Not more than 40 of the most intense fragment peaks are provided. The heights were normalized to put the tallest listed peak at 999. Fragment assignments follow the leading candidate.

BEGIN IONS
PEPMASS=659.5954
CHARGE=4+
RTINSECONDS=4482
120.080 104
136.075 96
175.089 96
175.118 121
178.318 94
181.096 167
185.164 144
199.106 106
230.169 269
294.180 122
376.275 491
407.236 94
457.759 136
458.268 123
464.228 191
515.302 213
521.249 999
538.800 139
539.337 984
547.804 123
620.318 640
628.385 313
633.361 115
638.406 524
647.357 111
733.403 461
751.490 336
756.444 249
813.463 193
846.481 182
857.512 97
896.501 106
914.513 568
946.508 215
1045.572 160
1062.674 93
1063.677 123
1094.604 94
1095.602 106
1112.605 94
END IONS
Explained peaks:
y(1) 175.118
y(4) 464.228
y(5) 521.249
y(6) 620.318
y(7) 733.403
y(8) 846.481
y(19) 2+ 1095.602
a(2) 175.089
internal SK[TMT6plex]SD 647.357
tag ion 230.169
Best match: AMQDAEVSK[TMT6plex]SDIGEVILVGGMTR (90%)
Bond coverage: 7 of 22
Neutral mass: 2634.352 Da
Stretches of unproven order: A1-D4, A5-V15, G20-T22

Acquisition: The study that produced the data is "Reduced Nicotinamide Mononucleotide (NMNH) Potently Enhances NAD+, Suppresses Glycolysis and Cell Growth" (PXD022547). Sample species: Homo sapiens. Recorded for this sample: material: cultured cells. The protein sample was treated with trypsin for digestion. Fragmentation was carried out by HCD, with Orbitrap Fusion Lumos as the instrument.